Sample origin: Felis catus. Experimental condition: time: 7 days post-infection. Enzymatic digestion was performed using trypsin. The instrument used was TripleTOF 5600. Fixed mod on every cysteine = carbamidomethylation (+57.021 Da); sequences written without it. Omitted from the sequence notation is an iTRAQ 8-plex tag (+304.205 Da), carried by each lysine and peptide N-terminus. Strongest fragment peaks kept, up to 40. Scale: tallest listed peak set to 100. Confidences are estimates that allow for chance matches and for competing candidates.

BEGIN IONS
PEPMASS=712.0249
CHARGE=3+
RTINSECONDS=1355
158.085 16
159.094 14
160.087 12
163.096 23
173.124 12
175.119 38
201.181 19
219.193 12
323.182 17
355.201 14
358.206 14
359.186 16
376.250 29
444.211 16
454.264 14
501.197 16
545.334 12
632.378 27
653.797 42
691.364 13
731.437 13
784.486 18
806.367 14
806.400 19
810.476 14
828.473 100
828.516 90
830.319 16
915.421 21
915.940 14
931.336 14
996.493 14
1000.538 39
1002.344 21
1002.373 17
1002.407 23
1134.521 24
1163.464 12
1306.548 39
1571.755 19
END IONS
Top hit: AGEEDRGDGDPVSAVTVR
How sure: very likely, 90%
Alternatives: nothing close
Modified residues: only the fixed ones
Monoisotopic mass: 2133.0605 Da
Intensity explained: 32%
Bond coverage: 8 of 17
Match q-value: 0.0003
Protein: Formin homology 2 domain containing 1 (FHOD1, A0ABI7W7X1)
Location: 2-19
Protein's organism: Felis catus
Observed mass: 2133.053 Da
What each peak is: 175.119 -> y_1, 545.334 -> y_5, 632.378 -> y_6, 731.437 -> y_7, 1000.538 -> y_10, 376.250 -> b_1, 691.364 -> b_4, 1134.521 -> b_8, 653.797 -> b_10²⁺, 358.206 -> y_3-NH3, 810.476 -> y_8-H2O, 1571.755 -> b_13-H2O, 454.264 -> int(PVSAV)